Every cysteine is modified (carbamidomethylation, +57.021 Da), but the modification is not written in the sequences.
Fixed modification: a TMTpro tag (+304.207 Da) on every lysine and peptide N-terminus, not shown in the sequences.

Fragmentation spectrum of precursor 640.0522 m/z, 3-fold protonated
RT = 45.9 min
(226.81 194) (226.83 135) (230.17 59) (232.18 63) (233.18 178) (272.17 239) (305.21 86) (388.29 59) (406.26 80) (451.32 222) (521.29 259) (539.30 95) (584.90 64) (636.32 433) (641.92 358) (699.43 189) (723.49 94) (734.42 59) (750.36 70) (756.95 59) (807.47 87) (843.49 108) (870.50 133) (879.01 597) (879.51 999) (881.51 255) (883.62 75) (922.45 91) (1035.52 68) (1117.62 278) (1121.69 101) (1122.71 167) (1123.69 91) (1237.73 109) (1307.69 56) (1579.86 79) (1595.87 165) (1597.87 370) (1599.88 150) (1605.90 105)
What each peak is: 305.21 = whole tag; 406.26 = b_1; 451.32 = y_1; 521.29 = b_2; 584.90 = y_5++; 636.32 = b_3; 641.92 = y_6++; 699.43 = y_7++; 734.42 = b_8++; 750.36 = b_4; 756.95 = y_8++; 883.62 = y_2; 922.45 = b_6; 1035.52 = b_7
Top candidate: TDN[+0.9840]NTALKK
Reliability: very high, 99%
PTMs: deamidation on N3
Molecular formula: C65[13C]21H147N15[15N]6O26
Monoisotopic mass: 1917.1353 Da
Matched intensity: 30%
Bond coverage: 7 of 8
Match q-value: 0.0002
Observed mass: 1917.135 Da

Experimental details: Proteolysis was carried out with trypsin. Acquisition instrument: Orbitrap Fusion Lumos.